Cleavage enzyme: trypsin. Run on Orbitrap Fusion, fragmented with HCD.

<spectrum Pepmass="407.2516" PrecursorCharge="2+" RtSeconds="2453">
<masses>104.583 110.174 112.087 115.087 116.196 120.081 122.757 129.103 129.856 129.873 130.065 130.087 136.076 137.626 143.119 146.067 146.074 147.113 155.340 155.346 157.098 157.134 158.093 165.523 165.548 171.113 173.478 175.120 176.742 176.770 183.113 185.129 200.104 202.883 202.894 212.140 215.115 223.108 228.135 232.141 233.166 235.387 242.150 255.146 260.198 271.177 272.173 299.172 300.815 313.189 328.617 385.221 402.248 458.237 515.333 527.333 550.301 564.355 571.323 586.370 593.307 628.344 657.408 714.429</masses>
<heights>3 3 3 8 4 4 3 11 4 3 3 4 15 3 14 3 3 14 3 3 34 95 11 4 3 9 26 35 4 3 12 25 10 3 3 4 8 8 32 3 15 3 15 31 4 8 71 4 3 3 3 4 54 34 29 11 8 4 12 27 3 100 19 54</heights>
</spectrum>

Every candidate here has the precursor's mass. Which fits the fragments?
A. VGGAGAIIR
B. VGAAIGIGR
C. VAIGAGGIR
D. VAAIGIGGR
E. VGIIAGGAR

B; VGAAIGIGR. Totals of matched b and y ions: 4 for A, 10 for B, 4 for C, 6 for D and 4 for E.

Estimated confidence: 0.99
Peak identities:
y1	175.120
y2	232.141
y4	402.248
y5	515.333
y6	586.370
y7	657.408
y8	714.429
b2	157.098
b3	228.135
b4	299.172
y1-NH3	158.093
y2-NH3	215.115
y4-NH3	385.221
b7-H2O	564.355
a2	129.103
a4	271.177
int(GAA)	200.104
int(AIG)	242.150
int(GAAI)	313.189
Imm-R-NH3	112.087